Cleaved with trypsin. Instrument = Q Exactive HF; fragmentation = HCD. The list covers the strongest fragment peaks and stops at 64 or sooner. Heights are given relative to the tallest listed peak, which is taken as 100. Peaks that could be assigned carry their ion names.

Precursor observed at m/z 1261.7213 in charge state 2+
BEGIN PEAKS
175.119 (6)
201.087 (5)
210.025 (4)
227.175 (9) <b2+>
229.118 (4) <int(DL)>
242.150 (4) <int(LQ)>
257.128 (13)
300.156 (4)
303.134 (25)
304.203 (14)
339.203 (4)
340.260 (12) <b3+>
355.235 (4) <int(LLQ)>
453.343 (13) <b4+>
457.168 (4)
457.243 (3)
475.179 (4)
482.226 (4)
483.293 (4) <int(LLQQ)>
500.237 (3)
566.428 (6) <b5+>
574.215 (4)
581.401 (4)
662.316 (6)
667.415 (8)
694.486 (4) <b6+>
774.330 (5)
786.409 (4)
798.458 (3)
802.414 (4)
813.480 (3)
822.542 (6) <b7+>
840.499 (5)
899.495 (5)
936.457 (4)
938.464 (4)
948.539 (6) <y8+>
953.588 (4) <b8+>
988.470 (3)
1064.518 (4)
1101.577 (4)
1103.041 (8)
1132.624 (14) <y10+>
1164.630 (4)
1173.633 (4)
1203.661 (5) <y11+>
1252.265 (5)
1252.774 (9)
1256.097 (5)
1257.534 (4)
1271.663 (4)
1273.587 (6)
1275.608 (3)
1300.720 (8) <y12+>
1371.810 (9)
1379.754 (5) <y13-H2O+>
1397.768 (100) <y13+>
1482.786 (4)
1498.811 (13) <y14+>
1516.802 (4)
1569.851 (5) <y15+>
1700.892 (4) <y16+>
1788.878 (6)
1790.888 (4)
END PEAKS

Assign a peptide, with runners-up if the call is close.
1. LIILLQQMATPPAPSPDLYLISK [99%]

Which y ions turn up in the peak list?
y8, y10, y11, y12, y13, y14, y15 and y16.

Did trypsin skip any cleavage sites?
The peptide contains none.

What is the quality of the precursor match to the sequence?
From the calculated m/z, 1261.7188, an error of +2.0 ppm follows.

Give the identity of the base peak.
You are looking at y13+ at m/z 1397.768, which corresponds to the last 13 residues (PPAPSPDLYLISK), charge 1+.